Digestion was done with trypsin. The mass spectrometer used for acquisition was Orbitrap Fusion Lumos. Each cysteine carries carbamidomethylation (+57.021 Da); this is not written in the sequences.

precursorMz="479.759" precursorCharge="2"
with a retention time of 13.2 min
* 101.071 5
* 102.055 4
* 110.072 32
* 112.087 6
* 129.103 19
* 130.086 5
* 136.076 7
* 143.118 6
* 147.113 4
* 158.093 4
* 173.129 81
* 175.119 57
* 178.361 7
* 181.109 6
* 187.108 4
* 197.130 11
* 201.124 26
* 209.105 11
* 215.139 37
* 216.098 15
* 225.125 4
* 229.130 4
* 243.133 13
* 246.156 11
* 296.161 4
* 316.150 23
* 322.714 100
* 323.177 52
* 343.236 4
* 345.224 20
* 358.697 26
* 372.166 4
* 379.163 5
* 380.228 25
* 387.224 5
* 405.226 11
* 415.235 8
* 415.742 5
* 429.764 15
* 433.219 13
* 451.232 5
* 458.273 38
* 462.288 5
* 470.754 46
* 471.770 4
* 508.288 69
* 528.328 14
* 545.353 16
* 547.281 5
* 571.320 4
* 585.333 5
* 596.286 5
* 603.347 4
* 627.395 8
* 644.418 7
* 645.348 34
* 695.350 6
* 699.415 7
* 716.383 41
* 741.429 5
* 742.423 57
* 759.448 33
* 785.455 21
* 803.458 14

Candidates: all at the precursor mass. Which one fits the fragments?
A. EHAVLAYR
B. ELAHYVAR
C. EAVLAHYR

(B)
The number of matched b and y ions is 2 for A, 11 for B and 2 for C.

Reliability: 99%
Fragment matches: 508.288 (y4), 175.119 (y1), 323.177 (y5++), 470.754 (precursor-H2O++), 716.383 (y6), 215.139 (a2), 645.348 (y5), 110.072 (immonium H), 358.697 (y6++), 345.224 (y3), 243.133 (b2), 433.219 (b4-H2O), 209.105 (internal AH), 246.156 (y2), 415.235 (y7++), 136.076 (immonium Y), 695.350 (b6-H2O), 112.087 (immonium R-NH3), 181.109 (internal AH-CO), 596.286 (b5-H2O), 451.232 (b4), 158.093 (y1-NH3), 372.166 (internal AHY), 225.125 (b2-H2O), 229.130 (y2-NH3), 102.055 (a1), 296.161 (b3-H2O)
Likely co-fragmented peptide: TVDVTIRR (2+, m/z 480.29): 201.124 (b2), 316.150 (b3), 545.353 (y4), 644.418 (y5), 759.448 (y6), 785.455 (b7)